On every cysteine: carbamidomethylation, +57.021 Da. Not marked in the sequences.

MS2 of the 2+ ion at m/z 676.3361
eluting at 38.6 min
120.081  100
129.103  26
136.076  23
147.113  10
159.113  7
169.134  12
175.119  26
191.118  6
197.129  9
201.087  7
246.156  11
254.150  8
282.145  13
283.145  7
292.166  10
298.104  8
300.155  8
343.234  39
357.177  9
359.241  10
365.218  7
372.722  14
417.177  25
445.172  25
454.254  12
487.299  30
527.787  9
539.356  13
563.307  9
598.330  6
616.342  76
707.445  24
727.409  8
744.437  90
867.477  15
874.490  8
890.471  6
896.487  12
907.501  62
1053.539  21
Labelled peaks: 120.08: Imm-F; 136.08: Imm-Y; 175.12: y1+; 246.16: y2+; 292.17: int(YK); 298.10: b3+; 359.24: y3+; 372.72: y6++; 417.18: a4+; 445.17: b4+; 454.25: y7++; 487.30: y4+; 527.79: y8++; 563.31: y9++; 598.33: y5-H2O+; 616.34: y5+; 727.41: y6-NH3+; 744.44: y6+; 890.47: y7-NH3+; 907.50: y7+
Sequences that fit:
1. (-17.03)-QDAFYKEQLAR	99%
Molecular formula: C61H90N16O19; Calculated mass: 1350.6568 Da; Mass error: +0.6 ppm; Intensity explained: 68%; Cleavages seen: 9 of 10; Organism: Homo sapiens; Measured neutral mass: 1350.658 Da; Residues the ladder does not order: Q1-D2

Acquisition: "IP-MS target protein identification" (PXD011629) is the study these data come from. Sample details: material: SDS-PAGE gel band of immunoprecipitate; treatment: immunoprecipitation with monoclonal antibody; extract: antibody pull-down, in-gel digest. Proteolysis: trypsin. Fragmentation type: HCD.